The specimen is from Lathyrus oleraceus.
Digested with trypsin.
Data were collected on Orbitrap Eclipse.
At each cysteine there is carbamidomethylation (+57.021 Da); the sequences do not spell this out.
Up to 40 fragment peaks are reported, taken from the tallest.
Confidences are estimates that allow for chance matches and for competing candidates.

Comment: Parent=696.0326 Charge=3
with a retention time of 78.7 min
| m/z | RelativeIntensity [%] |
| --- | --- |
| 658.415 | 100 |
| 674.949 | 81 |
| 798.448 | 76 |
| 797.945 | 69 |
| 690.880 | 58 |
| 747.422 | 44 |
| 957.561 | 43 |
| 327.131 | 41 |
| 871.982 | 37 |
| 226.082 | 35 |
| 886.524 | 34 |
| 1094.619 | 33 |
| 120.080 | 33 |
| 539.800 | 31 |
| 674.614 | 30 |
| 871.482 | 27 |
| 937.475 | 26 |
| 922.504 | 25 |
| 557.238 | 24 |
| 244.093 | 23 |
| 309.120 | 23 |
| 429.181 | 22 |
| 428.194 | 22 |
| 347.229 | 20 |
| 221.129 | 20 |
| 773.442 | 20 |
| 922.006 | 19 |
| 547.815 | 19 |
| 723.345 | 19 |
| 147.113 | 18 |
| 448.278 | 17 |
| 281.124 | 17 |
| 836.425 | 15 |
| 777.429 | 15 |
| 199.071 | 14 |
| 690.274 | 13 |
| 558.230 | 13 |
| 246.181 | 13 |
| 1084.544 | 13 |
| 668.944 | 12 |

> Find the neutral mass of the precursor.
It comes to 2085.076 Da, via (m/z − 1.00728) × 3.

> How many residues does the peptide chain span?
Its length is 19 residues.

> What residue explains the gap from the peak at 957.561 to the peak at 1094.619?
The spacing of 137.058 matches histidine (H), whose residue mass is 137.059.

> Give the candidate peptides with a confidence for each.
ENTFTLGTQHALDPLTTVK
Reliability: 99%

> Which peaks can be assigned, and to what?
147.113 y1+, 246.181 y2+, 347.229 y3+, 448.278 y4+, 658.415 y6+, 773.442 y7+, 886.524 y8+, 957.561 y9+, 1094.619 y10+, 547.815 y10++, 690.880 y13++, 747.422 y14++, 797.945 y15++, 871.482 y16++, 922.006 y17++, 244.093 b2+, 226.082 b2-H2O+, 327.131 b3-H2O+, 120.080 imm F, 798.448 y15++ M+1, 871.982 y16++ M+1, 922.504 y17++ M+1

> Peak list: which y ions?
y1, y2, y3, y4, y6, y7, y8, y9, y10, y13, y14, y15, y16 and y17.

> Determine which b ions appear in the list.
b2.